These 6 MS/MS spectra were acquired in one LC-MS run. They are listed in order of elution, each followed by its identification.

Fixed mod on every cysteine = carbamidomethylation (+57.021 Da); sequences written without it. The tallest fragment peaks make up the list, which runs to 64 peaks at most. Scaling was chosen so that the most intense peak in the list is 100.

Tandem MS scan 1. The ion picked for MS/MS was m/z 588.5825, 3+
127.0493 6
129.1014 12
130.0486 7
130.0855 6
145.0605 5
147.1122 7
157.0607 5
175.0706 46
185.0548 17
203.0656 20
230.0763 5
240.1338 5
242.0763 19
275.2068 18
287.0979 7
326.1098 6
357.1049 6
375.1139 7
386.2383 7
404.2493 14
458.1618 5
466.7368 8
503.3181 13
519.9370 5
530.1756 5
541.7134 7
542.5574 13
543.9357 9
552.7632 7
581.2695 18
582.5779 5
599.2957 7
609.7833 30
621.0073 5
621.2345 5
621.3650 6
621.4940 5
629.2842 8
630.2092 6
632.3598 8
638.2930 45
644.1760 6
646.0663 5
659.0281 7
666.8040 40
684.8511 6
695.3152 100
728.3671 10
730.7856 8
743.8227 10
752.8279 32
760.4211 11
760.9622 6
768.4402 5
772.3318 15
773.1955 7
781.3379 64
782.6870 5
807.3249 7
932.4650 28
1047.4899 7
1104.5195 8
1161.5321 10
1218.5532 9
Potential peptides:
* DSGDGGGGGGDGDQEVEKK - 0.99
Modified residues: none; Precursor mass error: +0.8 ppm; Intensity explained: 80%; Cleavages seen: 16 of 18
Identified fragments:
147.1122	y1
275.2068	y2
404.2493	y3
503.3181	y4
632.3598	y5
760.4211	y6
932.4650	y8
466.7368	y8²⁺
1047.4899	y9
1104.5195	y10
552.7632	y10²⁺
1161.5321	y11
581.2695	y11²⁺
1218.5532	y12
609.7833	y12²⁺
638.2930	y13²⁺
666.8040	y14²⁺
695.3152	y15²⁺
752.8279	y16²⁺
781.3379	y17²⁺
203.0656	b2
375.1139	b4
129.1014	y1-H2O
130.0855	y1-NH3
386.2383	y3-H2O
629.2842	y13-H2O²⁺
743.8227	y16-H2O²⁺
772.3318	y17-H2O²⁺
185.0548	b2-H2O
242.0763	b3-H2O
357.1049	b4-H2O
175.0706	a2
582.5779	p-H2O³⁺
127.0493	int SG-H2O
145.0605	int SG
230.0763	int GDG
287.0979	int GDGG

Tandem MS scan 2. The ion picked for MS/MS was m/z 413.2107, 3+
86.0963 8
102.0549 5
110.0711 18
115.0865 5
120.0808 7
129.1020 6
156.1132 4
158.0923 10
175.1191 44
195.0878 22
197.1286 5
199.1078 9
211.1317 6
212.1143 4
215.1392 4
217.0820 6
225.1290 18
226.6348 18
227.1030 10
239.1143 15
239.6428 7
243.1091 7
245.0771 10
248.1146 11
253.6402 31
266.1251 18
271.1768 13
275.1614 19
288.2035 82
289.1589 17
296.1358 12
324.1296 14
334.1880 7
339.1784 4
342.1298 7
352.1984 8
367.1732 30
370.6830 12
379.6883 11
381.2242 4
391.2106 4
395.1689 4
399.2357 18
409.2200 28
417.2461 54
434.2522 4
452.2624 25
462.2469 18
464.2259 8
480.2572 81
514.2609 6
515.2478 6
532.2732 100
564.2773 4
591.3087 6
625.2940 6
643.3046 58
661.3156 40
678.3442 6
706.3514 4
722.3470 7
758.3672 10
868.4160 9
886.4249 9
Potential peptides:
* LTHGAPEDEIR - 0.99
Modified residues: none; Precursor mass error: +0.3 ppm; Intensity explained: 80%; Cleavages seen: 9 of 10
Identified fragments:
175.1191	y1
288.2035	y2
417.2461	y3
532.2732	y4
661.3156	y5
758.3672	y6
379.6883	y6²⁺
886.4249	y8
215.1392	b2
352.1984	b3
409.2200	b4
480.2572	b5
289.1589	b6²⁺
706.3514	b7
158.0923	y1-NH3
271.1768	y2-NH3
399.2357	y3-H2O
514.2609	y4-H2O
515.2478	y4-NH3
643.3046	y5-H2O
370.6830	y6-H2O²⁺
868.4160	y8-H2O
197.1286	b2-H2O
334.1880	b3-H2O
391.2106	b4-H2O
462.2469	b5-H2O
381.2242	a4
452.2624	a5
195.0878	int HG
199.1078	int PE-CO
217.0820	int ED-CO
227.1030	int PE
239.1143	int TH
245.0771	int ED
266.1251	int HGA
296.1358	int THG
342.1298	int PED
367.1732	int THGA
86.0963	immonium L/I
102.0549	immonium E
110.0711	immonium H

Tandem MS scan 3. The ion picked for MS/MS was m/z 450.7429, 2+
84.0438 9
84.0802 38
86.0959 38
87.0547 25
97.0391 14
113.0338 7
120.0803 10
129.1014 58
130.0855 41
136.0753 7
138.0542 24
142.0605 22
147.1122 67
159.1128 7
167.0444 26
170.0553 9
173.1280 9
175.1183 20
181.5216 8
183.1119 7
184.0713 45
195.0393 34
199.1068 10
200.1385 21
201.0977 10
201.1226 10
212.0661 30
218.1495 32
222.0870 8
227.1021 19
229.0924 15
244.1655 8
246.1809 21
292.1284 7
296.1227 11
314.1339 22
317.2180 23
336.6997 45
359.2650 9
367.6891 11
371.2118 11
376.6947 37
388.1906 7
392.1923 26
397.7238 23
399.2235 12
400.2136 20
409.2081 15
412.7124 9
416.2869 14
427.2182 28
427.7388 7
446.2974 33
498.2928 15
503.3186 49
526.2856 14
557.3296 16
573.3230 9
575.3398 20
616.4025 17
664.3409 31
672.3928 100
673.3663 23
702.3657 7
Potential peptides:
* NNPESLVK - 0.99
Modified residues: none; Precursor mass error: +0.0 ppm; Intensity explained: 47%; Cleavages seen: 6 of 7
Identified fragments:
147.1122	y1
246.1809	y2
359.2650	y3
446.2974	y4
575.3398	y5
672.3928	y6
336.6997	y6²⁺
229.0924	b2
129.1014	y1-H2O
130.0855	y1-NH3
557.3296	y5-H2O
212.0661	b2-NH3
87.0547	a1
201.0977	a2
296.1227	int PES-H2O
314.1339	int PES
427.2182	int PESL
526.2856	int PESLV
84.0438	immonium E-H2O
84.0802	immonium K-NH3
86.0959	immonium L/I

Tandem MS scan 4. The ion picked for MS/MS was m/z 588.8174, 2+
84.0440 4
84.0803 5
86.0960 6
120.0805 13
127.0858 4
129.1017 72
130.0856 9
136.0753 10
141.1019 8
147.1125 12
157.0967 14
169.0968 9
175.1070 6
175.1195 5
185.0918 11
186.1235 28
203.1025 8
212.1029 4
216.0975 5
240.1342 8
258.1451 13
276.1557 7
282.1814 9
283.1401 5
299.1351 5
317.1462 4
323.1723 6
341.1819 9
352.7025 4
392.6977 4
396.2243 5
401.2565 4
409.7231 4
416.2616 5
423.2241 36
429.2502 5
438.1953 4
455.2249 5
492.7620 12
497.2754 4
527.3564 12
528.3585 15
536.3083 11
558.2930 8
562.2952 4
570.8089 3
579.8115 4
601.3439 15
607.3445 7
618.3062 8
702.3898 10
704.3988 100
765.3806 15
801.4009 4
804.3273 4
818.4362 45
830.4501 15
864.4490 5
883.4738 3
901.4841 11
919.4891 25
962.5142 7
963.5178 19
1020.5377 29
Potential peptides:
* GVTTNPAIFEK - 0.99
Modified residues: none; Precursor mass error: +1.4 ppm; Intensity explained: 71%; Cleavages seen: 9 of 10
Identified fragments:
147.1125	y1
276.1557	y2
423.2241	y3
536.3083	y4
607.3445	y5
704.3988	y6
352.7025	y6²⁺
818.4362	y7
409.7231	y7²⁺
919.4891	y8
1020.5377	y9
157.0967	b2
258.1451	b3
901.4841	b9
130.0856	y1-NH3
240.1342	b3-H2O
341.1819	b4-H2O
455.2249	b5-H2O
883.4738	b9-H2O
129.1017	a2
579.8115	p-H2O²⁺
141.1019	int PA-CO
169.0968	int PA
175.1070	int TT-CO
185.0918	int TT-H2O
203.1025	int TT
212.1029	int NP
216.0975	int TN
282.1814	int PAI
283.1401	int NPA
299.1351	int TTN-H2O
317.1462	int TTN
396.2243	int NPAI
429.2502	int PAIF
558.2930	int PAIFE
84.0440	immonium E-H2O
84.0803	immonium K-NH3
86.0960	immonium L/I
120.0805	immonium F
Probable second peptide in the scan: KDSSTVFVAGATGQAGIR, 3+, precursor 588.98. Ions: y1 175.1195, y4 416.2616, y6 601.3439, b6 618.3062, y7 702.3898, b7 765.3806, y9 830.4501, b8 864.4490

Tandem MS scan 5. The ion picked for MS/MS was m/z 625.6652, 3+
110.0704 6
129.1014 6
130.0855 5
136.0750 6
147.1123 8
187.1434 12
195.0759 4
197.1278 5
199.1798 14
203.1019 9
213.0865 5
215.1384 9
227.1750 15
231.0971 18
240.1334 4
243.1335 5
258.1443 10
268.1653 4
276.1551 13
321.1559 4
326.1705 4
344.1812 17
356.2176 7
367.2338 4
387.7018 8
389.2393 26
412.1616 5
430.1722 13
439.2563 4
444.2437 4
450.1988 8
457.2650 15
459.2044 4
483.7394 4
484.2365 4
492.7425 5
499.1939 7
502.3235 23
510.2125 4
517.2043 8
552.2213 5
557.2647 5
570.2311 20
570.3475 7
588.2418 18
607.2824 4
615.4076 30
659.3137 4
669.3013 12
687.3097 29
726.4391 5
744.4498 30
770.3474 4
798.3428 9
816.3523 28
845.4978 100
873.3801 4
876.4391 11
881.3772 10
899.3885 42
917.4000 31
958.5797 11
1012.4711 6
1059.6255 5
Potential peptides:
* EYHSAVETITEILLEK - 0.99
Modified residues: none; Precursor mass error: +3.4 ppm; Intensity explained: 87%; Cleavages seen: 13 of 15
Identified fragments:
147.1123	y1
276.1551	y2
389.2393	y3
502.3235	y4
615.4076	y5
744.4498	y6
845.4978	y7
958.5797	y8
1059.6255	y9
430.1722	b3
517.2043	b4
588.2418	b5
687.3097	b6
816.3523	b7
917.4000	b8
459.2044	b8²⁺
129.1014	y1-H2O
130.0855	y1-NH3
258.1443	y2-H2O
726.4391	y6-H2O
412.1616	b3-H2O
499.1939	b4-H2O
570.2311	b5-H2O
669.3013	b6-H2O
798.3428	b7-H2O
899.3885	b8-H2O
450.1988	b8-H2O²⁺
1012.4711	b9-H2O
557.2647	b10-H2O²⁺
659.3137	a6
187.1434	int TI-CO
197.1278	int TI-H2O
199.1798	int IL-CO
203.1019	int ET-CO
213.0865	int ET-H2O
215.1384	int TI
227.1750	int IL
231.0971	int ET
243.1335	int EI
326.1705	int ETI-H2O
344.1812	int ETI
356.2176	int EIL
457.2650	int ITEI
110.0704	immonium H
136.0750	immonium Y

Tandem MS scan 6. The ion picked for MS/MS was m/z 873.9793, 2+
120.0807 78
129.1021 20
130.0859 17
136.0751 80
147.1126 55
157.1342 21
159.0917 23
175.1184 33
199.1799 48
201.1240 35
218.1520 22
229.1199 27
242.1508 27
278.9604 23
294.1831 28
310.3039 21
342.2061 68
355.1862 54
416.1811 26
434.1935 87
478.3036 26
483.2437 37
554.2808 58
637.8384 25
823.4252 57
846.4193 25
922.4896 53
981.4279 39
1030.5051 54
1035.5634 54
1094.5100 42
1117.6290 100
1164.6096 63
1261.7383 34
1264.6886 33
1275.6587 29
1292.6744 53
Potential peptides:
* LDIIQEIVSEEFIAK - 0.99
Modified residues: none; Precursor mass error: -0.6 ppm; Intensity explained: 45%; Cleavages seen: 10 of 14
Identified fragments:
147.1126	y1
218.1520	y2
478.3036	y4
823.4252	y7
922.4896	y8
1035.5634	y9
1164.6096	y10
1292.6744	y11
229.1199	b2
342.2061	b3
129.1021	y1-H2O
130.0859	y1-NH3
1275.6587	y11-NH3
637.8384	y11-H2O²⁺
201.1240	a2
242.1508	int IQ
120.0807	immonium F

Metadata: Sample species: Lathyrus oleraceus. Sample details: material: chloroplast membrane fraction; extract: sucrose gradient membrane fraction, in-gel tryptic digest. The protease here was trypsin. Acquisition instrument: Orbitrap Eclipse.